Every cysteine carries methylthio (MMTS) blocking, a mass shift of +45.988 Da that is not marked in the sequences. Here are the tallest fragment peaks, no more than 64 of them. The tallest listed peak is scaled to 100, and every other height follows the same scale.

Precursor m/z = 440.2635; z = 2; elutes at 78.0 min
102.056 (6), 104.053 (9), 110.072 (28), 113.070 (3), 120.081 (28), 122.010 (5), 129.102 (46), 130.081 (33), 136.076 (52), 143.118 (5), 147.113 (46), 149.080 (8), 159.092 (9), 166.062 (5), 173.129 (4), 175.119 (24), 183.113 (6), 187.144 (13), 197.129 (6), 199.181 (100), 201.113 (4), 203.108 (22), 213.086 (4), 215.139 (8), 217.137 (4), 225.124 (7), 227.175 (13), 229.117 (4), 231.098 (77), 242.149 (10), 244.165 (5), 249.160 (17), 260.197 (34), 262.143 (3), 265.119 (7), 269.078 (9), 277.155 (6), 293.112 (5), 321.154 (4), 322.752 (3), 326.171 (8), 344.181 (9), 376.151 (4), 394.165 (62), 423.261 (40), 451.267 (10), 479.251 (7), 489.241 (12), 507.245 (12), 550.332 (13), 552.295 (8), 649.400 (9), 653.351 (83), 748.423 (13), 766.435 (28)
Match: LLTEYLK (0.99)
Modified residues: none; Formula: C42H70N8O12; Theoretical neutral mass: 878.5113 Da; Precursor error: +1.3 ppm; Matched intensity: 63%; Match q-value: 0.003; Protein match: Glycylpeptide N-tetradecanoyltransferase (NMT1, A0A1L1RKT0); Neutral mass: 878.512 Da; Residues the ladder does not order: T3-E4
Fragment annotation: 147.11 = y1, 260.20 = y2, 423.26 = y3, 653.35 = y5, 766.44 = y6, 227.18 = b2, 129.10 = y1-18, 748.42 = y6-18, 199.18 = a2, 187.14 = LT-28 internal, 197.13 = LT-18 internal, 213.09 = TE-18 internal, 215.14 = LT internal, 231.10 = TE internal, 249.16 = YL-28 internal, 265.12 = EY-28 internal, 277.16 = YL internal, 293.11 = EY internal, 326.17 = LTE-18 internal, 344.18 = LTE internal, 507.25 = LTEY internal, 102.06 = immonium E, 136.08 = immonium Y

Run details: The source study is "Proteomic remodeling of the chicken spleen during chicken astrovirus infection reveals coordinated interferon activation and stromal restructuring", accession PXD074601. The sample was obtained from Gallus gallus. Sample details: strain: specific-pathogen-free White Leghorn; material: spleen; time: 4 days post-infection. Protein cleavage by trypsin. Spectra were acquired on Q Exactive.